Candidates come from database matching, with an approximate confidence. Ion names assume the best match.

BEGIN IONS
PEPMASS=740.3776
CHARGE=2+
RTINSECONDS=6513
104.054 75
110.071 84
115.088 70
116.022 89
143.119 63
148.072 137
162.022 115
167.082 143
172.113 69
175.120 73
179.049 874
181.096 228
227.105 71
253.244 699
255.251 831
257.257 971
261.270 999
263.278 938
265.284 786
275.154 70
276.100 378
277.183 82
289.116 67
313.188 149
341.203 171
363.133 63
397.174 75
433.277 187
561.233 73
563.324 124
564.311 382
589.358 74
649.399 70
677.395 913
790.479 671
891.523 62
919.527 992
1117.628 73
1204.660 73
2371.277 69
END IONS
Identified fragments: [(179.049, "y1"), (276.100, "y2"), (363.133, "y3"), (561.233, "y5"), (433.277, "b1"), (564.311, "b2"), (677.395, "b3"), (790.479, "b4"), (919.527, "b5"), (1117.628, "b7"), (1204.660, "b8"), (649.399, "a3"), (891.523, "a5"), (104.054, "immonium M")]
Suggested sequence: [+304.2071]-QMIIEPTSPC[+57.0215]
Assignment confidence: 99%
Alternative assignments: n/a
Chemical formula: C57[13C]7H107N13[15N]2O20S2
Precursor mass error: -1.8 ppm
Backbone bonds with an ion: 8 of 9
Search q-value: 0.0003
Observed mass: 1478.741 Da
Termini: one end was not made by the enzyme

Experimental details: organism=Cricetulus griseus. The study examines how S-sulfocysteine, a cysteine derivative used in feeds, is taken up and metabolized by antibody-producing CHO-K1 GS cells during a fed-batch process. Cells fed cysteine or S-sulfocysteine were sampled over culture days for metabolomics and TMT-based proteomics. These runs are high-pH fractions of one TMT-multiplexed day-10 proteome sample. Sample conditions: run type: fraction series; strain: CHO-K1 GS; material: cells; extract: tryptic peptides, high pH reversed-phase fraction; fraction: fraction 2. Digestion protease: trypsin. Data were collected on timsTOF Pro.